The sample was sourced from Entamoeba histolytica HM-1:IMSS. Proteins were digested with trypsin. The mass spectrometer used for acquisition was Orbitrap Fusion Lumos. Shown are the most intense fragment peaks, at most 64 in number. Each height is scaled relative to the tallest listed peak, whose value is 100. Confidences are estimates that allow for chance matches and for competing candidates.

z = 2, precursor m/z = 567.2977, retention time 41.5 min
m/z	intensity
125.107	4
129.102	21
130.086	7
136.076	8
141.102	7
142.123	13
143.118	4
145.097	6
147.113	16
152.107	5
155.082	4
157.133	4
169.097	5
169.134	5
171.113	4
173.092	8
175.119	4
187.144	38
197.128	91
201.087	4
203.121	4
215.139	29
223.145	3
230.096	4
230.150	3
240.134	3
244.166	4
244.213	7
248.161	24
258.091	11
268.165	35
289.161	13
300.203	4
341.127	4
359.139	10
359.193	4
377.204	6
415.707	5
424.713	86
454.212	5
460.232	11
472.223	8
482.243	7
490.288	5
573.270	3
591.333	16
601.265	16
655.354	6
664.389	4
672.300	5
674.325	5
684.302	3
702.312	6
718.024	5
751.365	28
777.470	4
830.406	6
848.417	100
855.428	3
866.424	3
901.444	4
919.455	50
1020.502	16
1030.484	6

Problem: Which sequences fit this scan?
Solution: LTAPC(cam)TLETK
Assignment confidence: 99%

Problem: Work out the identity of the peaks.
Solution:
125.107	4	unknown
129.102	21	y1-H2O
130.086	7	y1-NH3
136.076	8	unknown
141.102	7	internal AP-CO
142.123	13	unknown
143.118	4	unknown
145.097	6	internal TA-CO
147.113	16	y1
152.107	5	unknown
155.082	4	internal TA-H2O
157.133	4	unknown
169.097	5	internal AP
169.134	5	unknown
171.113	4	unknown
173.092	8	internal TA
175.119	4	unknown
187.144	38	a2
197.128	91	b2-H2O
201.087	4	unknown
203.121	4	unknown
215.139	29	b2
223.145	3	unknown
230.096	4	internal PC(cam)-CO
230.150	3	y2-H2O
240.134	3	unknown
244.166	4	unknown
244.213	7	unknown
248.161	24	y2
258.091	11	internal PC(cam)
268.165	35	b3-H2O
289.161	13	unknown
300.203	4	unknown
341.127	4	internal PC(cam)T-H2O
359.139	10	internal PC(cam)T
359.193	4	y3-H2O
377.204	6	y3
415.707	5	y7-H2O++
424.713	86	y7++
454.212	5	unknown
460.232	11	y8++
472.223	8	internal PC(cam)TL
482.243	7	unknown
490.288	5	y4
573.270	3	unknown
591.333	16	y5
601.265	16	internal PC(cam)TLE
655.354	6	unknown
664.389	4	unknown
672.300	5	unknown
674.325	5	unknown
684.302	3	unknown
702.312	6	internal PC(cam)TLET
718.024	5	unknown
751.365	28	y6
777.470	4	unknown
830.406	6	y7-H2O
848.417	100	y7
855.428	3	unknown
866.424	3	unknown
901.444	4	y8-H2O
919.455	50	y8
1020.502	16	y9
1030.484	6	unknown